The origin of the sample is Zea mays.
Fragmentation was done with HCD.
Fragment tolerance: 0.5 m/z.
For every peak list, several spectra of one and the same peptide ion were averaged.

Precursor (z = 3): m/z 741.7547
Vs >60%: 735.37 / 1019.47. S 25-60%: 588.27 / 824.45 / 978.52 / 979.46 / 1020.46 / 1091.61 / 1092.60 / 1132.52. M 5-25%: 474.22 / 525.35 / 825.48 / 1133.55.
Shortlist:
  KPLSVELGPGILGNIFDGIQR 90%
Backbone bonds with an ion: 7 of 20
From protein: V-type proton ATPase catalytic subunit A (P49087)
Location: 25-45
Species: Zea mays
Peaks accounted for:
588.27 → y(5)
735.37 → y(6)
1019.47 → y(9)
1132.52 → y(10)
525.35 → b(5)
824.45 → b(8)
978.52 → b(10)
1091.61 → b(11)
825.48 → b(8) M+1
979.46 → b(10) M+1
1020.46 → y(9) M+1
1092.60 → b(11) M+1
1133.55 → y(10) M+1